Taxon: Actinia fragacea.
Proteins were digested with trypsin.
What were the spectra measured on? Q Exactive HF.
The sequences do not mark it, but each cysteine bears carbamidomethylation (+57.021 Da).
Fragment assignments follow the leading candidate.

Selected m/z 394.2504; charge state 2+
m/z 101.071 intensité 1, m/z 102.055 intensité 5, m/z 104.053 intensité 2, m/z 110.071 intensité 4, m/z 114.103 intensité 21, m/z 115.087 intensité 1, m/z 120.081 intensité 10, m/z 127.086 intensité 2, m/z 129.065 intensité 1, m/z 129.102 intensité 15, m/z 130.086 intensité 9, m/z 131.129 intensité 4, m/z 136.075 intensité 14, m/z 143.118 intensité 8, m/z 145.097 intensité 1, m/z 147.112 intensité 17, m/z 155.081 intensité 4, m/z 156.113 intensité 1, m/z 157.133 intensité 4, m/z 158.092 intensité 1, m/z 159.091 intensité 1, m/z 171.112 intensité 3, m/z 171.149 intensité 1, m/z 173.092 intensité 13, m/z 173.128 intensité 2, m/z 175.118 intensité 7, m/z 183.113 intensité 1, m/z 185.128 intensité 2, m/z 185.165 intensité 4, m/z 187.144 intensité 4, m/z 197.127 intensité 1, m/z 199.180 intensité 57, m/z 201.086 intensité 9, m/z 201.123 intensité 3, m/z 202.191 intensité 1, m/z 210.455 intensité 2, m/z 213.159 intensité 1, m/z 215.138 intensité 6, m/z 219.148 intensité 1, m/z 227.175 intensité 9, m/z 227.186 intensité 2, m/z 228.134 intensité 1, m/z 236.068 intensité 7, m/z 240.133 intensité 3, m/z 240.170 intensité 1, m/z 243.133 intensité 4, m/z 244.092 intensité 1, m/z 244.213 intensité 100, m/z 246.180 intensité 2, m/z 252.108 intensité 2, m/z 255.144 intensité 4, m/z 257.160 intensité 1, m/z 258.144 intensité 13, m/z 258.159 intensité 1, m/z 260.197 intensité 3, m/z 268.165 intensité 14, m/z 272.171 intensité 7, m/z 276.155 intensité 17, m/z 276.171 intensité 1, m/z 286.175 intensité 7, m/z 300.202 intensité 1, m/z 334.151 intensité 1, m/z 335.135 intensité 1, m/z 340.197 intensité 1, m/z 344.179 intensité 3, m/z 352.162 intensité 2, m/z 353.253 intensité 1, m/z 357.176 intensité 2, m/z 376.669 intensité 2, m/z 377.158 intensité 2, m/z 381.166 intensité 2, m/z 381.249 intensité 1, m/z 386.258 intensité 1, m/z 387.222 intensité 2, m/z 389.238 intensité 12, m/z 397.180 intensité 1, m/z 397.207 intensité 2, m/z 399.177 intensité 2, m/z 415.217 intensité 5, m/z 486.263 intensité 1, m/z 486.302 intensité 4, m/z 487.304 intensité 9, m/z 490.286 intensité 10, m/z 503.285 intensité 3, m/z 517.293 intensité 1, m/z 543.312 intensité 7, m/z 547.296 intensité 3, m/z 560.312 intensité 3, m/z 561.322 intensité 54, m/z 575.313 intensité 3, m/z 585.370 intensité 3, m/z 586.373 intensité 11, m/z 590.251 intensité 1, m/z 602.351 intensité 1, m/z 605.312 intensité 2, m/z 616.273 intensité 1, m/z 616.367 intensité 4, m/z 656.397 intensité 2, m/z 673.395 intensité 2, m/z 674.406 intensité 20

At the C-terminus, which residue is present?
K, lysine.

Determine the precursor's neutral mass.
786.486 Da, calculated as (m/z − 1.00728) × 2.

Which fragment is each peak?
102.055 [imm E], 129.102 [y(1)-H2O+], 130.086 [y(1)-NH3+], 147.112 [y(1)+], 199.180 [a(2)+], 227.175 [b(2)+], 258.144 [y(2)-H2O+], 268.165 [int. IAT-H2O], 276.155 [y(2)+], 286.175 [int. IAT], 344.179 [int. TLE], 381.249 [b(4)-H2O+], 389.238 [y(3)+], 415.217 [int. ATLE], 490.286 [y(4)+], 543.312 [y(5)-H2O+], 561.322 [y(5)+], 656.397 [y(6)-H2O+], 674.406 [y(6)+]

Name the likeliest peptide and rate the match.
* IIATLEK - 98%

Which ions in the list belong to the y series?
y1, y2, y3, y4, y5 and y6.

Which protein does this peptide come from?
Dynein heavy chain, cytoplasmic (LOC116299720, A0A6P8I8B9, Actinia tenebrosa), residues 3760 to 3766; the same sequence is also encoded elsewhere (other genes: 1).

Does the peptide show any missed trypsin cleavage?
Zero missed sites.

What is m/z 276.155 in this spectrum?
That's y(2)+ at m/z 276.155, in other words the last 2 residues (EK), charge 1+.